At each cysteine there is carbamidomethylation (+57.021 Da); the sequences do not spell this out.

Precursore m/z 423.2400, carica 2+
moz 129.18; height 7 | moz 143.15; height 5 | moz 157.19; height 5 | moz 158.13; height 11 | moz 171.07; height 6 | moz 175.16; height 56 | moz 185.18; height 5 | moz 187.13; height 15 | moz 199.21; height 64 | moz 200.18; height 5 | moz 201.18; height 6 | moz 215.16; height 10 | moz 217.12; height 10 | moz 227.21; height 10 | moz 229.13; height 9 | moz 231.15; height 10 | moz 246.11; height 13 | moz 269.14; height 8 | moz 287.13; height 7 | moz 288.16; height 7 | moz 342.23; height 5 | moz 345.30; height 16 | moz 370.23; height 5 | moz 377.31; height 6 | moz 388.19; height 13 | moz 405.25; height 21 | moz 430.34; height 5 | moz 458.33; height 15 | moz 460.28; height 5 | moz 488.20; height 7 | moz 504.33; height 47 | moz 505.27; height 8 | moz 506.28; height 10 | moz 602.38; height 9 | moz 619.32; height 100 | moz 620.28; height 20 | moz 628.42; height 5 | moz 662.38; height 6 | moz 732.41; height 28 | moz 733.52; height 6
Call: LLDVTER [very strong, 99%]
Mods: none | Monoisotopic mass: 844.4654 Da | Matched intensity: 68% | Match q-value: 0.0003 | From protein: Methionine synthase (metH, A0QZX6) | Protein positions: 1172-1178 | Observed mass: 844.465 Da | Order taken from the database: T5-E6
Ion assignments: y1-H2O at 157.19, y1-NH3 at 158.13, y1 at 175.16, a2 at 199.21, b2 at 227.21, y2-NH3 at 287.13, b3 at 342.23, y3-NH3 at 388.19, y3 at 405.25, y4 at 504.33, y4 isotope at 505.27, y5-NH3 at 602.38, y5 at 619.32, y5 isotope at 620.28, y6 at 732.41, y6 isotope at 733.52

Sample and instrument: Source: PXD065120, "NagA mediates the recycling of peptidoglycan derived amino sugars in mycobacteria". organism=Mycolicibacterium smegmatis. Whole-cell proteomics of Mycobacterium smegmatis wild type and a nagA deletion mutant grown in 7H9 medium to mid-exponential phase. The study asks how loss of the GlcNAc-6-P deacetylase NagA changes cell wall related protein abundance. Recorded for this sample: material: whole cells; medium: Middlebrook 7H9; time: mid-exponential phase (OD600 0.8); genotype: wild type. The peptides result from digestion with trypsin. Source instrument: Orbitrap Fusion. Fragments were measured at unit resolution, so match them within 0.5 m/z.